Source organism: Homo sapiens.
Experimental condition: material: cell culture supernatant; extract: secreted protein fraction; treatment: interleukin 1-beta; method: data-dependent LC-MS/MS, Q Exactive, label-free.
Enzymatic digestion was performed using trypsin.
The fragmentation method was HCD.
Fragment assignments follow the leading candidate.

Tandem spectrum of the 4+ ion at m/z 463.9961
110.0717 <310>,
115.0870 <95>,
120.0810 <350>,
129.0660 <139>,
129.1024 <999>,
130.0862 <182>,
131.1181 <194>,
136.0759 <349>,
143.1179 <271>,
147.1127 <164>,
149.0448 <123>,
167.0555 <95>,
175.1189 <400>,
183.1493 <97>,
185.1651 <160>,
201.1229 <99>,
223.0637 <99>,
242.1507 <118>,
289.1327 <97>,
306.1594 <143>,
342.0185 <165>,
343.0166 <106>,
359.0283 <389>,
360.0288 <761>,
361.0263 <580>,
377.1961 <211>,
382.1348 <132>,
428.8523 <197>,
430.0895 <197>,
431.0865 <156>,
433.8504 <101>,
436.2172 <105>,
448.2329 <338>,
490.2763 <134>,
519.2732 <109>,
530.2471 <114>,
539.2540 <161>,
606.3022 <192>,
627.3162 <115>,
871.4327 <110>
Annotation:
175.1189: y1 +R
306.1594: y2 +M
377.1961: y3 +A
448.2329: y4 +A
519.2732: y5 +A
606.3022: y6 +S
289.1327: y2-NH3
136.0759: imm(Y)
Peptide candidates:
- KVGDALKEKYDSAAAMR	90%
Elemental formula: C79H133N23O26S
Theoretical neutral mass: 1851.9513 Da
Precursor error: +2.2 ppm
Explained intensity: 21%
Cleavages seen: 6 of 16
Protein: Protein Wnt-5a (WNT5A, P41221)
Precursor neutral mass: 1851.955 Da
Stretches of unproven order: K1-D11